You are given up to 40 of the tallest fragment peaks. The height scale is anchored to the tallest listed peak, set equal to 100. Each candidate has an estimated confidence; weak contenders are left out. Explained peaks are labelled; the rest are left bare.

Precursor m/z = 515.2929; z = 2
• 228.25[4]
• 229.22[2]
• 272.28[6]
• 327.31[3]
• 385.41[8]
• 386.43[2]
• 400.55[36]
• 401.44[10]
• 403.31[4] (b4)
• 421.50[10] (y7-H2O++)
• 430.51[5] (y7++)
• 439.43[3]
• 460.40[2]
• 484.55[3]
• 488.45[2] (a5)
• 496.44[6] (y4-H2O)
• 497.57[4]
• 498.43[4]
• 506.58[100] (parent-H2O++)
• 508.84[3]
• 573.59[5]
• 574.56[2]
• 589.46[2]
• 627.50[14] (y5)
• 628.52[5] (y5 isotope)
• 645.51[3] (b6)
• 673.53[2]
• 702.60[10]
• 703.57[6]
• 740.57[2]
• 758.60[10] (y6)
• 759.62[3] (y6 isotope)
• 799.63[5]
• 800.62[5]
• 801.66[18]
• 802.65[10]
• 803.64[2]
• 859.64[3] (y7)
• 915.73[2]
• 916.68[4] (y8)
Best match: IGTMIEIPR
Estimated confidence: 99%
Also possible: none close
Cleavages seen: 5 of 8 | Residues the ladder does not order: I5-E6, I7-R9

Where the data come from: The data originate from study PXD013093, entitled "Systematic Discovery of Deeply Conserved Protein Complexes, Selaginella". The sample under study is from Selaginella moellendorffii. Sample details: run type: fraction series; material: green tissue; extract: native protein extract, size exclusion chromatography; fraction: SEC fraction 20. Enzyme used for proteolysis: trypsin. Instrument for these spectra: Orbitrap Fusion Lumos. MS2 resolution: low (0.5 m/z tolerance).